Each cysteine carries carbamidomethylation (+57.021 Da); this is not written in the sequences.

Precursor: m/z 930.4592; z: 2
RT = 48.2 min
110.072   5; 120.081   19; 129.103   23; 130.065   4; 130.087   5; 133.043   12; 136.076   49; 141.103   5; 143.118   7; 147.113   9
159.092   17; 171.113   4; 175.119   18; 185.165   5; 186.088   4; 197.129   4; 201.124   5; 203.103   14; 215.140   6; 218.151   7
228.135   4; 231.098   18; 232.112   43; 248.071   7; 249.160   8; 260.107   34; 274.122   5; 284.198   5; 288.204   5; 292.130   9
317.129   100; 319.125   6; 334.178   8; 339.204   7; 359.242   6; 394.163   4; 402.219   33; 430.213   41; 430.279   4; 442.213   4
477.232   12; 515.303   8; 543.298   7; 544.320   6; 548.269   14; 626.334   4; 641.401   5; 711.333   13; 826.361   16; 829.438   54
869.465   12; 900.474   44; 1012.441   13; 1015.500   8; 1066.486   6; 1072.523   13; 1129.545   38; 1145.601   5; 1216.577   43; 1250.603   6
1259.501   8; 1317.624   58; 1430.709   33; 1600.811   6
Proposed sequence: CVGILTSGGDAPGMNAAIR
Match confidence: 0.99
Elemental formula: C76H130N24O26S2
Theoretical neutral mass: 1858.9030 Da
Precursor error: +0.5 ppm
Share of listed intensity explained: 65%
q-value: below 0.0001
Precursor neutral mass: 1858.904 Da
Peaks accounted for: a1 = 133.043, internal GI-CO = 143.118, internal GI = 171.113, y1 = 175.119, internal NA = 186.088, internal LT-H2O = 197.129, internal LT = 215.140, a2 = 232.112, b2 = 260.107, internal GIL = 284.198, y2 = 288.204, b3 = 317.129, y3 = 359.242, a4 = 402.219, b4 = 430.213, y4 = 430.279, a5 = 515.303, b5 = 543.298, y5 = 544.320, b6-H2O = 626.334, y8 = 829.438, y9 = 900.474, y10 = 1015.500, y11 = 1072.523, y12 = 1129.545, y13 = 1216.577, y14 = 1317.624, y15 = 1430.709, y17 = 1600.811

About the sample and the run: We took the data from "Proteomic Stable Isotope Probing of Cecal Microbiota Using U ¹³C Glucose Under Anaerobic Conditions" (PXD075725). Proteins extracted from anaerobic cultures, FASP trypsin digestion (30 kDa filters), desalted; 1 µg peptides on XSelect CSH C18 nanoLC, 90 min gradient, Orbitrap Fusion DDA, HCD MS2 at 30,000 resolution, 5 m/z isolation window. The sample: organism: mouse cecal microbiota; treatment: 100% U-13C glucose labelling; medium: deoxygenated M9 medium with 0.3 g/L sodium thioglycolate; setting: anaerobic incubation. Cleavage enzyme: trypsin. Note that the data were acquired on Orbitrap Fusion Lumos with HCD fragmentation.